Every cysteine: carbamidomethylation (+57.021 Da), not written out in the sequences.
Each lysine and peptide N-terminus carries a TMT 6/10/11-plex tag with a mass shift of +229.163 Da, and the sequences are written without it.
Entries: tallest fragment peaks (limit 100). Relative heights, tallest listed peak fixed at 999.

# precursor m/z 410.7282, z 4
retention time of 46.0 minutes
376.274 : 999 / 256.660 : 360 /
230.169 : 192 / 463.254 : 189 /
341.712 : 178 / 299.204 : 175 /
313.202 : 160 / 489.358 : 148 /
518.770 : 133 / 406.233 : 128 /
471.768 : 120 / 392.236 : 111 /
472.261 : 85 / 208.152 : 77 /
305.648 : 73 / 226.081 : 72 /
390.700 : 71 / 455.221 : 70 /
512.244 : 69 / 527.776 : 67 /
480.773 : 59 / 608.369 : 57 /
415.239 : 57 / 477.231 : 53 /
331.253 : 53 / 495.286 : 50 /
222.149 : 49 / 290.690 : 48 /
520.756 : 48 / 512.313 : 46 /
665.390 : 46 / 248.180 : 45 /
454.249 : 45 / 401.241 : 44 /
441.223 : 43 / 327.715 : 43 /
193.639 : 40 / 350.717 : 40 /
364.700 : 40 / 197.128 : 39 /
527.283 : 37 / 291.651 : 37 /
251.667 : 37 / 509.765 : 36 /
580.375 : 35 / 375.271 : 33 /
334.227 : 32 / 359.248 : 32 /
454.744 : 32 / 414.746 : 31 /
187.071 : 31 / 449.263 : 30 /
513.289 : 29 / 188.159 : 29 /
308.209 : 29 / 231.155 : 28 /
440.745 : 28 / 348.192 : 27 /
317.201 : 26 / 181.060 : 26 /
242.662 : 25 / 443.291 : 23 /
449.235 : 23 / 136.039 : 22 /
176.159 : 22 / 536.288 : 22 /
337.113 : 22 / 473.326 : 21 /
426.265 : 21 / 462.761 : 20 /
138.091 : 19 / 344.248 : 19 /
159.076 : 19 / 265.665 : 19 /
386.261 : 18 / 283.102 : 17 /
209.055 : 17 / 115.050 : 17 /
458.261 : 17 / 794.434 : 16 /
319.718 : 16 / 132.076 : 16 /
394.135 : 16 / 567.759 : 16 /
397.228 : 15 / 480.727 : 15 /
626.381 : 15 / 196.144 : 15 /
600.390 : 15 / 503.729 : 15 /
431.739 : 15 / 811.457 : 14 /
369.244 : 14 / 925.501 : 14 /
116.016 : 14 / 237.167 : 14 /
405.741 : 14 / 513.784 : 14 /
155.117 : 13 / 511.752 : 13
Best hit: RGS(+79.97)IGENQIK
P(correct): 0.99
Modifications: phosphorylation on S3 | Error: -1.4 ppm | Cleavages seen: 8 of 9 | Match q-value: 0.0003 | Observed mass: 1638.884 Da | Order not fixed by the main ion series: I4-G5
Peaks accounted for:
  159.076 int(GE-CO)
  187.071 int(GE)
  193.639 b1^2+
  222.149 b2^2+
  230.169 cleaved tag
  256.660 b3-H3PO4^2+
  305.648 b3^2+
  313.202 b4-H3PO4^2+
  341.712 b5-H3PO4^2+
  359.248 y1-NH3
  376.274 y1
  390.700 b5^2+
  426.265 b2-NH3
  443.291 b2
  455.221 b6^2+
  463.254 b7-H3PO4^2+
  489.358 y2
  503.729 b7-NH3^2+
  512.244 b7^2+
  512.313 b3-H3PO4
  527.283 b8-H3PO4^2+
  567.759 b8-NH3^2+
  600.390 y3-NH3
  811.457 b6-H3PO4
  925.501 b7-H3PO4

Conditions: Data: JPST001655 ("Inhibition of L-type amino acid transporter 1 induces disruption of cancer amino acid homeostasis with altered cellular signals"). Material from Homo sapiens was analysed. Sample details: material: biliary tract cancer cells; strain: KKU-100; time: 30 min; extract: Fe(III)-IMAC phosphopeptide enrichment. The enzyme used for digestion was trypsin. These spectra were measured on Q Exactive.